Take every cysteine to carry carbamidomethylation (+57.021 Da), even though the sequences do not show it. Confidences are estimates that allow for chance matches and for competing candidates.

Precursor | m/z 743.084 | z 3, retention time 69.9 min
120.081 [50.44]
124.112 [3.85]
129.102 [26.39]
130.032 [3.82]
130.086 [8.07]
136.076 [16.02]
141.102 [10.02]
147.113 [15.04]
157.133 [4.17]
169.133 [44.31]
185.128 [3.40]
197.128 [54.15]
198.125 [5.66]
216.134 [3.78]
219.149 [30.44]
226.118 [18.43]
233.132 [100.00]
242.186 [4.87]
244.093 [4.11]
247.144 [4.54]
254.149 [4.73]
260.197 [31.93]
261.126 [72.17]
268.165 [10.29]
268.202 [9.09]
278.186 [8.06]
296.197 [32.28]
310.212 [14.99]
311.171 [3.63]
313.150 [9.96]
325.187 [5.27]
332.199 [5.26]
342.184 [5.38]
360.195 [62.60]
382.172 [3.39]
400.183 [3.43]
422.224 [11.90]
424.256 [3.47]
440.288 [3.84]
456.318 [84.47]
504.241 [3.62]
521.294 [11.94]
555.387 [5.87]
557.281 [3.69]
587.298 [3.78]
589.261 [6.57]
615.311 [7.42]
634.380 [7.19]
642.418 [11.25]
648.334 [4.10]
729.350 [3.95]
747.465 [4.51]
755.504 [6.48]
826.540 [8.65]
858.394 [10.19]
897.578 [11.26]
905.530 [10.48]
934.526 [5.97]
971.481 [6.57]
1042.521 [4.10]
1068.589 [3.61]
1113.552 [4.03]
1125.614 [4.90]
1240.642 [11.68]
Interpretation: M(ox)IVPQSSSKNEIAALSVPVIK [very strong]
Modifications: oxidation on M1
Calculated monoisotopic mass: 2226.2294 Da
Cleavages seen: 10 of 20
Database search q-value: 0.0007
Protein match: Uncharacterized protein (TDE_2779, Q73IZ8)
Position in protein: 135-155
Species: Treponema denticola
Neutral mass: 2226.230 Da
Fragment ions:
233.132	a2
456.318	y4
261.126	b2
360.195	b3
197.128	b2-64
296.197	b3-64
260.197	y2
129.102	y1-18
226.118	internal-PQ
147.113	y1
310.212	internal-IVP
897.578	y9
642.418	y6
313.150	internal-PQS
826.540	y8
130.086	y1-17
615.311	internal-PQSSSK
755.504	y7
934.526	y18^2
555.387	y5
198.125	internal-PQ-28
342.184	b3-18
325.187	internal-VPQ
332.199	a3
242.186	y2-18
157.133	internal-IA-28
244.093	internal-NE
440.288	y9-18^2
216.134	internal-SK
400.183	internal-PQSS
185.128	internal-IA

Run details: Biological source: Treponema denticola ATCC 35405. Sample conditions: strain: ATCC 35405. Proteins were subjected to digestion with trypsin. The mass spectrometer used for acquisition was Q Exactive.